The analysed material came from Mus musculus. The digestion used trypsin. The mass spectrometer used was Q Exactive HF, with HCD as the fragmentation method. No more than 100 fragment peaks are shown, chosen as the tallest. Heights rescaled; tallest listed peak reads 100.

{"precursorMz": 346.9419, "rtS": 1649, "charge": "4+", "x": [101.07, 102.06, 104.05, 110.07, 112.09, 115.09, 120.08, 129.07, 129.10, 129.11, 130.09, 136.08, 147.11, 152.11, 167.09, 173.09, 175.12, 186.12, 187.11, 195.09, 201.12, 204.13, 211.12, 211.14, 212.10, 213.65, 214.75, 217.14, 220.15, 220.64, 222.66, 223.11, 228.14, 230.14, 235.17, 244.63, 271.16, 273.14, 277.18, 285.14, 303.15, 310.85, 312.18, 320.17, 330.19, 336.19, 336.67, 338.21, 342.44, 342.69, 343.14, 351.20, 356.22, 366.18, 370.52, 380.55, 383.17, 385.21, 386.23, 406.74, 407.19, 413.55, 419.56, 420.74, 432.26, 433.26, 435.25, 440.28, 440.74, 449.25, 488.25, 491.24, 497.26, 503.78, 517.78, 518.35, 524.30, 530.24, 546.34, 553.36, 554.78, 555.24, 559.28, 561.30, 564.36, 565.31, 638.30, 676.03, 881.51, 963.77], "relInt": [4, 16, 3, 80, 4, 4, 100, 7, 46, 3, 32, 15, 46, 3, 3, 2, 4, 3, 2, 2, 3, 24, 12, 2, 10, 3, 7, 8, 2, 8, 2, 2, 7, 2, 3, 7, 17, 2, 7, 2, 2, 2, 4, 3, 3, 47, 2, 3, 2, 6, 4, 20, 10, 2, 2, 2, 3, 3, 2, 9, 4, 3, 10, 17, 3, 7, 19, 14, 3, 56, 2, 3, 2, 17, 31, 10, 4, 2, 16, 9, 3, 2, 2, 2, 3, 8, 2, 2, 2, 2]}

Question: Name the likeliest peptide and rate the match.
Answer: RIRDLGEGHFGK
Match probability: 99%

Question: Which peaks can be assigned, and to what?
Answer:
102.06 imm(E)
110.07 imm(H)
112.09 imm(R-NH3)
120.08 imm(F)
129.10 y1-H2O
129.11 a1
130.09 y1-NH3
147.11 y1
167.09 int. GH-CO
186.12 y2-H2O
187.11 y2-NH3
195.09 int. GH
204.13 y2
213.65 b3 2+
244.63 y4 2+
271.16 b4 2+
273.14 y5 2+
285.14 int. HF
342.44 p-H2O 4+
342.69 p-NH3 4+
351.20 y3
356.22 b6 2+
366.18 y7 2+
413.55 b11 3+
420.74 b7 2+
440.74 b8-NH3 2+
449.25 b8 2+
517.78 b9 2+
524.30 b4-NH3

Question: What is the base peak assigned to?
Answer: m/z 120.08 represents imm(F), namely the immonium ion of phenylalanine.

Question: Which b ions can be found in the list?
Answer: b3, b4, b6, b7, b8, b9 and b11.